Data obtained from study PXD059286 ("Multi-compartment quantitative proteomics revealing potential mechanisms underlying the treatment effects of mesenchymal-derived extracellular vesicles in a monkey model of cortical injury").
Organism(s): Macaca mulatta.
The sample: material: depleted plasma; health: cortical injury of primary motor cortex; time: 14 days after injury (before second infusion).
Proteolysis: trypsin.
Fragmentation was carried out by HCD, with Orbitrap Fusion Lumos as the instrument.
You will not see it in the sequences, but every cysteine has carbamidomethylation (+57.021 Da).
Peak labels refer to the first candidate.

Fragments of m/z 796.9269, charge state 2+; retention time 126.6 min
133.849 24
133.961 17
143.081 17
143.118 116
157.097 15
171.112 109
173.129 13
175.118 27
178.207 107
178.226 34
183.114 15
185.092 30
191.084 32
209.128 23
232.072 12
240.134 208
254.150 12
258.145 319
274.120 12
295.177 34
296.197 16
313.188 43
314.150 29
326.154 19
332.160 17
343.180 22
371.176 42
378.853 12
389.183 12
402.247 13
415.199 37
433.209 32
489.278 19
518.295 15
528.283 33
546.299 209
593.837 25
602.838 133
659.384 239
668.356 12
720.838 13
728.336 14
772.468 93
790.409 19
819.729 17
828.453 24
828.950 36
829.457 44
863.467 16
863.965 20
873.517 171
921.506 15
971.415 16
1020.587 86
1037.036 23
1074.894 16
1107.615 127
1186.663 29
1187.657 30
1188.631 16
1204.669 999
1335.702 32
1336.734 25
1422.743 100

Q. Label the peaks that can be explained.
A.
1204.669  y11
258.145  b3
659.384  y6
546.299  y5
240.134  b3-18
873.517  y8
602.838  y11^2+
1107.615  y10
143.118  a2
171.112  b2
1422.743  y13
772.468  y7
1020.587  y9
371.176  b4-18
415.199  VSMP internal
433.209  PSFT internal
1335.702  y12
185.092  PS internal
1187.657  y11-18 13C
314.150  PSF-18 internal
1186.663  y11-18
175.118  y1
593.837  y11-18^2+
489.278  y4
332.160  PSF internal
157.097  PS-28 internal
402.247  y3
389.183  b4
668.356  y12^2+

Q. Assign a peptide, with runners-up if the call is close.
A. AVSMPSFTILGSNIR - almost certain, 99%

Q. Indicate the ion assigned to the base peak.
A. m/z 1204.669, ion y11, the last 11 residues (PSFTILGSNIR), charge 1+.

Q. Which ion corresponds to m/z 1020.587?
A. The signal at m/z 1020.587 is annotated y9: the last 9 residues (FTILGSNIR), charge 1+.

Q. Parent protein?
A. Apolipoprotein B-100 (APOB, F7CEU1), residues 3273 to 3287 (shared; other genes: 1).